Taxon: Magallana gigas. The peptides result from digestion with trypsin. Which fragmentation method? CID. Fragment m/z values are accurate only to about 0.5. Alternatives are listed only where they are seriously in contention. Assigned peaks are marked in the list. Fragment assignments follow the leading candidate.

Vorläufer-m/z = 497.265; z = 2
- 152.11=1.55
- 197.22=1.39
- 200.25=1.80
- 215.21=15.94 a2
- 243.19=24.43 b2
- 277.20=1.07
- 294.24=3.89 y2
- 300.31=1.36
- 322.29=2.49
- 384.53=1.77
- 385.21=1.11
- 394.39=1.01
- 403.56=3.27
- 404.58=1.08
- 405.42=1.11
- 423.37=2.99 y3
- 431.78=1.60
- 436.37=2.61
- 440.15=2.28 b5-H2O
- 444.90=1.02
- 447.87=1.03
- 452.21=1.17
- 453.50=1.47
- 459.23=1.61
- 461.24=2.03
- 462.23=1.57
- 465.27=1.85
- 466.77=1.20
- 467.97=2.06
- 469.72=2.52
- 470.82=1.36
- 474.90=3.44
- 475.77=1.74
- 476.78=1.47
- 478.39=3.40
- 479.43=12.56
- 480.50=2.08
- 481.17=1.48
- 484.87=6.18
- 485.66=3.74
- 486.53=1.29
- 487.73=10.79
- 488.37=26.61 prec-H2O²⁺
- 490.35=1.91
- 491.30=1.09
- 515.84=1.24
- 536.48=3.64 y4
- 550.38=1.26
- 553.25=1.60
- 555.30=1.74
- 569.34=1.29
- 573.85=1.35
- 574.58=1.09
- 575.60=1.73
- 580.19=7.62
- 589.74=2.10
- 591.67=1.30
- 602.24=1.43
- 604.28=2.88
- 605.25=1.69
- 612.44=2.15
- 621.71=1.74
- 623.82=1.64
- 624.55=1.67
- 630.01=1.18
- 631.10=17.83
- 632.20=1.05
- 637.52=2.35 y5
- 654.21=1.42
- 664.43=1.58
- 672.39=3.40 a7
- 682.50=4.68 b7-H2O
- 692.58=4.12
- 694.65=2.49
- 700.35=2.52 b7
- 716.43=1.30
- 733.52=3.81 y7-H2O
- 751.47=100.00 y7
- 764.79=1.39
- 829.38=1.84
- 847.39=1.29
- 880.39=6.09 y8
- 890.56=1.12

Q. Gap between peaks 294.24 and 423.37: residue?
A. Delta = 129.13; match: glutamate (E) (residue mass 129.04).

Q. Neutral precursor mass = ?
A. Result 992.515 Da; calc: (m/z − 1.00728) × 2.

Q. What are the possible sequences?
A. LEGGTIEFK
Estimated confidence: near certain
Alternatives: -